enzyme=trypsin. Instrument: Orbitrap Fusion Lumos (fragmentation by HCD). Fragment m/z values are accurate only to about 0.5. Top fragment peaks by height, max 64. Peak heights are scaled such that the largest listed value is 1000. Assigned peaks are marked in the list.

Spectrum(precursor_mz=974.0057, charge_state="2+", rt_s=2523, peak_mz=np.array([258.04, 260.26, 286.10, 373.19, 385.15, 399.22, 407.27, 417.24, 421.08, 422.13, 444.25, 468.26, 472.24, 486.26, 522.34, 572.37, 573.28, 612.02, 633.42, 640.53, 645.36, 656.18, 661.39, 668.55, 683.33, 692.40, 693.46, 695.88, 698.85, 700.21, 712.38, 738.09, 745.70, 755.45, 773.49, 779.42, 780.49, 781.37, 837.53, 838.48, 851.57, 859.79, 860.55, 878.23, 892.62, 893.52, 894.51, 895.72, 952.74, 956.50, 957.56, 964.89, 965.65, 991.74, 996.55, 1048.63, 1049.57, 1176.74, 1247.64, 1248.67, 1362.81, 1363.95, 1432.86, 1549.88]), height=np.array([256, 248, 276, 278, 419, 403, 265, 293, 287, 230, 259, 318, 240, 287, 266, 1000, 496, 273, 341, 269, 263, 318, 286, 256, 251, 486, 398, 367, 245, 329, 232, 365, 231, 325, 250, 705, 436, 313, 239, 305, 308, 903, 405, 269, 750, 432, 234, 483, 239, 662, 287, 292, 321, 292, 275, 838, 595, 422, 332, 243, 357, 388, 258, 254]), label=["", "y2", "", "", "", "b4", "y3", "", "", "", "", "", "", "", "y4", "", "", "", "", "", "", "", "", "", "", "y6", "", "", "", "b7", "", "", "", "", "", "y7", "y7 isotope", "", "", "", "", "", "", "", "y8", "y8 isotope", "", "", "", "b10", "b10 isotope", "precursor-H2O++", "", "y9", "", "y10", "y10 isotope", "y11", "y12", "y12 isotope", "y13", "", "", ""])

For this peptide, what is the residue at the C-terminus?
K = lysine.

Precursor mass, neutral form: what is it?
1945.997 Da [(m/z − 1.00728) × 2].

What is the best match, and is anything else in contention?
LGIDGEDAQGVISGIDFLK, confident, 99%